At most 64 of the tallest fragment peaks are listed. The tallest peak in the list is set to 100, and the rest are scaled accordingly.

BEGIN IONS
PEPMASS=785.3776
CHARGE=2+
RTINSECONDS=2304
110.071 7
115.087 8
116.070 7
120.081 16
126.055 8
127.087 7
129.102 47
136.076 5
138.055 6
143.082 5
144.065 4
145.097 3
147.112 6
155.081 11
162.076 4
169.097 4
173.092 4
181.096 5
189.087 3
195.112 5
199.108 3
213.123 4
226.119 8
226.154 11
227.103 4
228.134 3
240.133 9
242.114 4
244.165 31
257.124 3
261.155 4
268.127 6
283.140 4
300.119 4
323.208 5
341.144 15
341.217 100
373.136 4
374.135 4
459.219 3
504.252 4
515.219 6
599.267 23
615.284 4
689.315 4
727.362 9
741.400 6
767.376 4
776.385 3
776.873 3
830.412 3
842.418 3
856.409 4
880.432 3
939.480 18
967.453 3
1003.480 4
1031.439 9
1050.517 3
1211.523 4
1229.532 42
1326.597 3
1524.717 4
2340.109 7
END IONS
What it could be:
* (pyro)-QDFEKPKEEDPPK: very strong, 99%
Modifications: cyclisation to pyroglutamate on the N-terminus; Elemental formula: C70H104N16O25; Calculated mass: 1568.7359 Da; Precursor mass error: +3.1 ppm; Intensity explained: 57%; Bond coverage: 7 of 12; Order taken from the database: Q1-F3, E4-K5, E8-D10
Assigned peaks: F immonium at 120.081; y1-H2O+ at 129.102; y1+ at 147.112; int PP at 195.112; y2-H2O+ at 226.154; y2+ at 244.165; y3-H2O+ at 323.208; y3+ at 341.217; b3+ at 374.135; int PKEED at 599.267; y7+ at 842.418; b7+ at 856.409; y8+ at 939.480; b8-H2O+ at 967.453; b10-H2O+ at 1211.523; b10+ at 1229.532; b11+ at 1326.597

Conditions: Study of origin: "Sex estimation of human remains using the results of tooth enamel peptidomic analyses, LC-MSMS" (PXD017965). The material is from Homo sapiens. Sample conditions: material: tooth enamel (archaeological remains). No protease step here; the peptides were measured undigested. Spectra from Q Exactive.